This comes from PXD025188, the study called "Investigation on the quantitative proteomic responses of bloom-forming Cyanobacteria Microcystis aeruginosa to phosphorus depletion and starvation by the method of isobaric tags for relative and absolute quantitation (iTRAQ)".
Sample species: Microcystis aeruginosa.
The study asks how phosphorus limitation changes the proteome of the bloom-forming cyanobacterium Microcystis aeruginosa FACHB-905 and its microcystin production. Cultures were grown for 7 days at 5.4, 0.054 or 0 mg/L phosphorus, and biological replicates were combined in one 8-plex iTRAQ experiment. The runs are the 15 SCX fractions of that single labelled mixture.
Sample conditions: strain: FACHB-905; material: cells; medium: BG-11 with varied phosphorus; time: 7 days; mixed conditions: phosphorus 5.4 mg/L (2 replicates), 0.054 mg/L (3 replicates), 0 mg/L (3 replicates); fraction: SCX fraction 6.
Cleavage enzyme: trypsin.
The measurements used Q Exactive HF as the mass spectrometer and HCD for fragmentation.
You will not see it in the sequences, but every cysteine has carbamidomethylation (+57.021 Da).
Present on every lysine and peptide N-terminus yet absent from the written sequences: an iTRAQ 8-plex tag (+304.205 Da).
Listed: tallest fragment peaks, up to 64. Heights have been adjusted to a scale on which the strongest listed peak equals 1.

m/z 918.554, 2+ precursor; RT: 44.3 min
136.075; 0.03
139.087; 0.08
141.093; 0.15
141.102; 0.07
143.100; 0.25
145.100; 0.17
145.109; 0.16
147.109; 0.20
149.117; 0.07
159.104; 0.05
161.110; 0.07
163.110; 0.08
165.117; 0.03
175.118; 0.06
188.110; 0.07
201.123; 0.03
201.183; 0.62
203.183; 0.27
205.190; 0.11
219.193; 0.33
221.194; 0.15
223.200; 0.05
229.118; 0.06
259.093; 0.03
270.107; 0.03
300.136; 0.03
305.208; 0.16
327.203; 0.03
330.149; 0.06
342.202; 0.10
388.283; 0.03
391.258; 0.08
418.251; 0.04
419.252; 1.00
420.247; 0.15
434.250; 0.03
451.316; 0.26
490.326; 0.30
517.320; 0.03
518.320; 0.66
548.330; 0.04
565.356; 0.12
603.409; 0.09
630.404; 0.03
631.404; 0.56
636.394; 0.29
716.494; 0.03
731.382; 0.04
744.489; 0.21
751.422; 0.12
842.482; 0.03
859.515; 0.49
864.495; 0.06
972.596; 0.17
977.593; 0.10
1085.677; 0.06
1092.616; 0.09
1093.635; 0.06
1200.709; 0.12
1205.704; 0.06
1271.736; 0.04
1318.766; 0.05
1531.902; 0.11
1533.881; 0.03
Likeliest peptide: NVLIDLLDANK (confidence 99%)
Modified residues: only the fixed ones | Elemental formula: C68[13C]14H142N20[15N]2O24 | Calculated monoisotopic mass: 1835.0978 Da | Matched intensity: 58% | Bond coverage: 10 of 10 | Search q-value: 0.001 | Taxon: Microcystis aeruginosa | Observed mass: 1835.093 Da | Order not fixed by the main ion series: none
Marked peaks:
b1	419.25
b2	518.32
b3	631.40
b5	859.52
a2	490.33
y3	636.39
y1	451.32
b4	744.49
b6	972.60
cleaved tag	305.21
y4	751.42
y2	565.36
b8	1200.71
y6	977.59
LID internal	342.20
y7	1092.62
a3	603.41
a1	391.26
ID internal	229.12
y5	864.50
y8	1205.70
b7	1085.68
y9	1318.77
y2-17	548.33
b9	1271.74
b5-17	842.48
a4	716.49
ID-28 internal	201.12